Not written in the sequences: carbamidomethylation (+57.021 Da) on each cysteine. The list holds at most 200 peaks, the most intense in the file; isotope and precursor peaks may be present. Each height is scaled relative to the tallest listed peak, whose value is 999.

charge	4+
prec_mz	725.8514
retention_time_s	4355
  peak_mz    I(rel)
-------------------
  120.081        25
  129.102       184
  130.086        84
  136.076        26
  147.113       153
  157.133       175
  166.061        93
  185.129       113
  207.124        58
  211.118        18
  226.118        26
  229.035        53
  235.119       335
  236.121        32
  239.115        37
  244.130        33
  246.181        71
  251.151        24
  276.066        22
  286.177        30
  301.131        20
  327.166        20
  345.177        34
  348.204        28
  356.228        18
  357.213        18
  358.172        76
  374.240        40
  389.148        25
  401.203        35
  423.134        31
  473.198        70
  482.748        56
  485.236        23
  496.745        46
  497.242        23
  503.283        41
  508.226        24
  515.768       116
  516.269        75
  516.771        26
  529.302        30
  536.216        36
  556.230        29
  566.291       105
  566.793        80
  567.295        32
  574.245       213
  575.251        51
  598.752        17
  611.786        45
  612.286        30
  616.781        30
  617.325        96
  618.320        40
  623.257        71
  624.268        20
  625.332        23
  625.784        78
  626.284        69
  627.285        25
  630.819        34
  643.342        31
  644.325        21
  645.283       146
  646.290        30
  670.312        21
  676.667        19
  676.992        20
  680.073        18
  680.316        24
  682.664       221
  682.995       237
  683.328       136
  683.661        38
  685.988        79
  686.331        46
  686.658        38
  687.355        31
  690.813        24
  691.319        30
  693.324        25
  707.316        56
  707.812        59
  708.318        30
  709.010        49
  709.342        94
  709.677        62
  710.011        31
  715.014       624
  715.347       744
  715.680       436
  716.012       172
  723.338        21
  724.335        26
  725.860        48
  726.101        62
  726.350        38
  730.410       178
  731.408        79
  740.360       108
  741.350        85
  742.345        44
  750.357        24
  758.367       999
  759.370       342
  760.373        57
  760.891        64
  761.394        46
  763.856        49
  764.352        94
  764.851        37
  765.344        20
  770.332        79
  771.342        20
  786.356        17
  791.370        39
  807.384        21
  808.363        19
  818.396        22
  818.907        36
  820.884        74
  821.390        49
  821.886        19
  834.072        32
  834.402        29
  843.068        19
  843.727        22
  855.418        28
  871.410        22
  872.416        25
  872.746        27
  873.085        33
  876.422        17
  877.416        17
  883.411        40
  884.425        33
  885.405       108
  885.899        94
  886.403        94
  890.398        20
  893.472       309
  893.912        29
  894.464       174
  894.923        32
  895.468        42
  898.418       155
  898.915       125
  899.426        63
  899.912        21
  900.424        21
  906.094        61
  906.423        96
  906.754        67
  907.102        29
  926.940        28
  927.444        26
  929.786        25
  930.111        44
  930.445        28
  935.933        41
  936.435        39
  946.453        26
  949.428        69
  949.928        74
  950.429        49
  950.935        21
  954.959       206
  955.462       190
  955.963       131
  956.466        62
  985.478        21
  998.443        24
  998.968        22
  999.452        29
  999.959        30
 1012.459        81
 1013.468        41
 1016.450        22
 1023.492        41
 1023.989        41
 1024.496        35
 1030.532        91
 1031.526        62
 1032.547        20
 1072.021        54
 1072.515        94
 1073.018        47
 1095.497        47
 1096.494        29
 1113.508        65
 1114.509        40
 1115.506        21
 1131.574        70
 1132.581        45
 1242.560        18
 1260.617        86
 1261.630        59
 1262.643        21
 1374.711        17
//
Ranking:
#1 LATDKNDPHLCDFIETHYLNEQVK [very strong, 99%]
Mods: only the fixed ones; Formula: C127H194N34O42S; Precursor mass error: -1.6 ppm; Share of listed intensity explained: 74%; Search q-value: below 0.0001; Organism: Homo sapiens; Order not shown by the fragments: L1-A2
Explained peaks: 147.113: y1; 246.181: y2; 374.240: y3; 503.283: y4; 617.325: y5; 730.410: y6; 893.472: y7; 1030.532: y8; 515.768: y8(2+); 1131.574: y9; 566.291: y9(2+); 1260.617: y10; 630.819: y10(2+); 687.355: y11(2+); 760.891: y12(2+); 818.396: y13(2+); 898.418: y14(2+); 954.959: y15(2+); 1023.492: y16(2+); 682.664: y16(3+); 1072.021: y17(2+); 715.014: y17(3+); 791.370: y19(3+); 834.072: y20(3+); 872.416: y21(3+); 906.094: y22(3+); 185.129: b2; 286.177: b3; 401.203: b4; 529.302: b5; 643.342: b6; 758.367: b7; 855.418: b8; 496.745: b9(2+); 690.813: b12(2+); 764.352: b13(2+); 820.884: b14(2+); 885.405: b15(2+); 935.933: b16(2+); 129.102: y1-H2O; 130.086: y1-NH3; 356.228: y3-H2O; 357.213: y3-NH3; 946.453: y15-NH3(2+); 625.332: b6-H2O; 740.360: b7-H2O; 741.350: b7-NH3; 926.940: b16-H2O(2+); 157.133: a2; 207.124: internal-PH-CO; 211.118: internal-TH-CO; 235.119: internal-PH; 239.115: internal-TH; 244.130: internal-DK; 251.151: internal-HL; 276.066: internal-CD; 301.131: internal-HY; 327.166: internal-TDK-H2O; 345.177: internal-TDK; 348.204: internal-PHL; 358.172: internal-DKN; 389.148: internal-LCD; 423.134: internal-CDF; 473.198: internal-DKND; 485.236: internal-LNEQ; 536.216: internal-LCDF; 623.257: internal-PHLCD; 770.332: internal-PHLCDF; 120.081: Imm-F; 136.076: Imm-Y; 236.121: internal-PH M+1; 497.242: b9(2+) M+1; 516.269: y8(2+) M+1; 516.771: y8(2+) M+2; 566.793: y9(2+) M+1; 567.295: y9(2+) M+2; 682.995: y16(3+) M+1; 683.328: y16(3+) M+2; 683.661: y16(3+) M+3; 691.319: b12(2+) M+1; 715.347: y17(3+) M+1; 715.680: y17(3+) M+2; 716.012: y17(3+) M+3; 731.408: y6 M+1; 759.370: b7 M+1; 760.373: b7 M+2; 761.394: y12(2+) M+1; 764.851: b13(2+) M+1; 771.342: internal-PHLCDF M+1; 821.390: b14(2+) M+1; 821.886: b14(2+) M+2; 834.402: y20(3+) M+1; 872.746: y21(3+) M+1; 873.085: y21(3+) M+2; 885.899: b15(2+) M+1; 886.403: b15(2+) M+2; 898.915: y14(2+) M+1; 906.423: y22(3+) M+1; 906.754: y22(3+) M+2; 927.444: b16-H2O(2+) M+1; 936.435: b16(2+) M+1; 955.462: y15(2+) M+1; 955.963: y15(2+) M+2; 956.466: y15(2+) M+3; 1023.989: y16(2+) M+1; 1024.496: y16(2+) M+2; 1072.515: y17(2+) M+1; 1073.018: y17(2+) M+2; 1132.581: y9 M+1; 1261.630: y10 M+1; 1262.643: y10 M+2

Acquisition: This one is from Homo sapiens. Recorded for this sample: material: frontal cortex; clinical group: Alzheimer's disease. Proteolysis: trypsin. Fragment spectra were generated by HCD and measured on Orbitrap Eclipse.